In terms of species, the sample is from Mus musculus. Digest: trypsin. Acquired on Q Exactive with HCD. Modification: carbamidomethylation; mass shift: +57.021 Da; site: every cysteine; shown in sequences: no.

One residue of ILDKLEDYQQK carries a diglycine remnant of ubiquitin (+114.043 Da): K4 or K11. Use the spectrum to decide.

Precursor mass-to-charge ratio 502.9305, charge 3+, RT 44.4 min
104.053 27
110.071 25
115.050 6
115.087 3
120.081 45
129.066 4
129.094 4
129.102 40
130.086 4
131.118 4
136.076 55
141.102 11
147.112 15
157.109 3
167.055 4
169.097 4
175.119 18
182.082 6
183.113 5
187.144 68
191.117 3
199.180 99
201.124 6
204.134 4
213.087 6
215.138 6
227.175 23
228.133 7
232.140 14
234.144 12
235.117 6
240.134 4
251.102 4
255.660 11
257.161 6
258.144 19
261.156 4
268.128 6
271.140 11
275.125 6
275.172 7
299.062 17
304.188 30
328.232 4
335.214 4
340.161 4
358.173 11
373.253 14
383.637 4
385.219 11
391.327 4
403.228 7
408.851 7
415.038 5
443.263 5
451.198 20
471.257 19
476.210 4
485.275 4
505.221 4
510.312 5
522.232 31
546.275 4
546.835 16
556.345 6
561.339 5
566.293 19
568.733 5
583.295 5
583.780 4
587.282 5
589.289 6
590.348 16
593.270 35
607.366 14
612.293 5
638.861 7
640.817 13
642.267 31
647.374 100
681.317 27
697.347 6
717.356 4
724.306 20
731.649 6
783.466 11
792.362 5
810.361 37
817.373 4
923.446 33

The observation of y5 at 681.317, y6 at 810.361 and y7 at 923.446 is consistent with K4 and inconsistent with K11. The peptide is ILDK[GG]LEDYQQK; the site is K4.

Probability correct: 99%
Ions assigned: 129.102 [y1-18], 130.086 [y1-17], 136.076 [imm(Y)], 147.112 [y1], 199.180 [a2], 227.175 [b2], 257.161 [y2-18], 258.144 [y2-17], 275.172 [y2], 385.219 [y3-18], 403.228 [y3], 471.257 [int. LDK[GG]], 566.293 [y4], 583.295 [y8^2], 640.817 [y9^2], 681.317 [y5], 697.347 [y10^2], 810.361 [y6], 923.446 [y7]